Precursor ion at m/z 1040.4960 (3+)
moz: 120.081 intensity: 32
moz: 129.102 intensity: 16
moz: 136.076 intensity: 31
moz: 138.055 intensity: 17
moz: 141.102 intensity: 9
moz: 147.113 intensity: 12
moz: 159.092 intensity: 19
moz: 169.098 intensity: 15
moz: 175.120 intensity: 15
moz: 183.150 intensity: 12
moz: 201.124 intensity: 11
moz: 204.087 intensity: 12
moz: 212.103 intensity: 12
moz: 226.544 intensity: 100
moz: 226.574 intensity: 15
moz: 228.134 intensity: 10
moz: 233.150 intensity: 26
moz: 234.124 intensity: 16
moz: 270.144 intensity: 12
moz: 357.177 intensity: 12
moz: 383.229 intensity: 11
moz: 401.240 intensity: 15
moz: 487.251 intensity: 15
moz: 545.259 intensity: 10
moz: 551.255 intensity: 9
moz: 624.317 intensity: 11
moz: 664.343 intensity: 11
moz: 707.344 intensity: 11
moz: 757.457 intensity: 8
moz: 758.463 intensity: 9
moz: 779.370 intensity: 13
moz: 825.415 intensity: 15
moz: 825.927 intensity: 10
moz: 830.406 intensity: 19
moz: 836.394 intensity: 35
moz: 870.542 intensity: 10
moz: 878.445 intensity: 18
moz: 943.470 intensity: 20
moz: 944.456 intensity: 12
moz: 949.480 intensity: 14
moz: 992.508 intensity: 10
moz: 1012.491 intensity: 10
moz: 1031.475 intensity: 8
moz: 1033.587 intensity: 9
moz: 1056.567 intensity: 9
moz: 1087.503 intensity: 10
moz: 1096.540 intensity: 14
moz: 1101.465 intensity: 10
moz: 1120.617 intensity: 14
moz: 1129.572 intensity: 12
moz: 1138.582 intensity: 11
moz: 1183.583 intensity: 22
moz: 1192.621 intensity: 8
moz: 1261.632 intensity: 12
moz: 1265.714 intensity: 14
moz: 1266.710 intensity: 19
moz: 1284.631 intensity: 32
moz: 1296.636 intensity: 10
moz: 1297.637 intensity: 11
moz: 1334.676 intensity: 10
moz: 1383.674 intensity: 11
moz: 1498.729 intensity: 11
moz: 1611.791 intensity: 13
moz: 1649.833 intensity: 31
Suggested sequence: VGAFMC[+57.0215]SYNAVNGVPSC[+57.0215]ANSYLLQDILR
Assignment confidence: fairly high
Mods: carbamidomethylation on C6 and carbamidomethylation on C17
Theoretical neutral mass: 3118.4674 Da
Matched intensity: 21%
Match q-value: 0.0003
Order taken from the database: V1-A3, F4-A10, V11-V14, P15-N19, L23-L27
Assigned peaks: 120.08 imm(F), 129.10 a2, 136.08 imm(Y), 175.12 y1, 228.13 b3, 357.18 int(LQD), 757.46 y6, 825.42 y14²⁺, 870.54 y7, 1033.59 y8, 1101.47 b10, 1120.62 y9, 1649.83 y14

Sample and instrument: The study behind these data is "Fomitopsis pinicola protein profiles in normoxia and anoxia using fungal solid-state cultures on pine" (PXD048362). organism=Fomitopsis pinicola. Enzyme: trypsin. The mass spectrometer used for acquisition was Orbitrap Exploris 480.